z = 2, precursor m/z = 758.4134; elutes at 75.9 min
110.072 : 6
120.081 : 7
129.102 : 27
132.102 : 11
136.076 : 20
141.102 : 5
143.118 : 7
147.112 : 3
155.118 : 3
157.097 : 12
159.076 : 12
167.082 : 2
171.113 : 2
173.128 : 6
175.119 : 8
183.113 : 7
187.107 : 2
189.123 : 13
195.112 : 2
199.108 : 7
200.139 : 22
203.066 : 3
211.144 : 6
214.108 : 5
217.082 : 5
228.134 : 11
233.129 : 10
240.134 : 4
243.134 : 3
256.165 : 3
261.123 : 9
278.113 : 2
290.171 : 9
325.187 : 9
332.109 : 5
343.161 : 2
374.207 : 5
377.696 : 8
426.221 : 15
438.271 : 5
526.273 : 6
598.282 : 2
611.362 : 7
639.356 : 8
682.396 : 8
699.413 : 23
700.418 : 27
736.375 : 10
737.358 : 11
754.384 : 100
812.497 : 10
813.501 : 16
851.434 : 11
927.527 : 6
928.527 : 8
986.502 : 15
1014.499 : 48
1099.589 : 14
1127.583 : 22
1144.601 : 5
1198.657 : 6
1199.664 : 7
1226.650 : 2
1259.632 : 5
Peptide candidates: {"RPASNIDPYLVTGI": "firm"}
Theoretical neutral mass: 1514.8093 Da
Peptide ends: one end was not made by the enzyme
Order not shown by the fragments: R1-N5
Matched peaks: 132.10 -> y1, 136.08 -> Imm-Y, 159.08 -> internal AS, 171.11 -> y2-H2O, 189.12 -> y2, 200.14 -> internal NI-CO, 228.13 -> internal NI, 233.13 -> internal PY-CO, 261.12 -> internal PY, 290.17 -> y3, 343.16 -> internal NID, 374.21 -> internal PYL, 377.70 -> b7^2, 426.22 -> b8^2, 526.27 -> b5, 598.28 -> internal PASNID, 611.36 -> a6, 639.36 -> b6, 736.38 -> b7-H2O, 737.36 -> b7-NH3, 754.38 -> b7, 851.43 -> b8, 986.50 -> a9, 1014.50 -> b9, 1099.59 -> a10, 1127.58 -> b10, 1198.66 -> a11, 1199.66 -> a11+i, 1226.65 -> b11

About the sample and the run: Biological source: Saccharomyces cerevisiae. Cells lysed by sonication in ProteaseMAX, reduced, alkylated, trypsin digested, desalted on Oasis HLB. Nano LC C18 (120 min gradient) on Q Exactive HF, DDA top 15. The protease here was trypsin. Measurements were performed with Q Exactive HF as the instrument.